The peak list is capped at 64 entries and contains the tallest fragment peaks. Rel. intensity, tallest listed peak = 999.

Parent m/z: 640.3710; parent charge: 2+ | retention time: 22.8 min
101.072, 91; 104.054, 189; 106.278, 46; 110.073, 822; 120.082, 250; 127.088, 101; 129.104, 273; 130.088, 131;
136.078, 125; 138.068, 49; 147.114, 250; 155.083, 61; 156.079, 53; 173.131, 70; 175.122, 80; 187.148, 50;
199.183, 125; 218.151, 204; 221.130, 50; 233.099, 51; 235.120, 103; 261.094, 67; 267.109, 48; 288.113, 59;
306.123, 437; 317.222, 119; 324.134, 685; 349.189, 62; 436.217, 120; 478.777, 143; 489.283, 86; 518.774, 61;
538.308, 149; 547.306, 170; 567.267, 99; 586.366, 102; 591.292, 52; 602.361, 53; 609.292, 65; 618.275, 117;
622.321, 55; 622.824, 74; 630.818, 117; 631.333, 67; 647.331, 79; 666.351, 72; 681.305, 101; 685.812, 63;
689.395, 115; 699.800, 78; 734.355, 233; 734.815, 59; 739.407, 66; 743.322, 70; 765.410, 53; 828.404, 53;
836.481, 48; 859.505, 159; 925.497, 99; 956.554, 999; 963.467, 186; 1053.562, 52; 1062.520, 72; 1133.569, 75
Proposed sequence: LIQAMHPTLAGK
Probability correct: 35%
Competing matches: something unlisted, probability 65%
Observed mass: 1278.727 Da
Peak annotations: 101.072 (imm(Q)) | 104.054 (imm(M)) | 110.073 (imm(H)) | 129.104 (y1-H2O+) | 130.088 (y1-NH3+) | 147.114 (y1+) | 199.183 (a2+) | 518.774 (y10-NH3++) | 586.366 (y6+) | 925.497 (y9+) | 1053.562 (y10+)

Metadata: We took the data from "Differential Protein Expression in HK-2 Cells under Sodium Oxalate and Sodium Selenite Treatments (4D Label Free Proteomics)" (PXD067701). The material is from Homo sapiens. Sample details: strain: HK-2; material: cells. The proteins underwent trypsin digestion. Peptides were fragmented with HCD and the spectra were recorded on Q Exactive.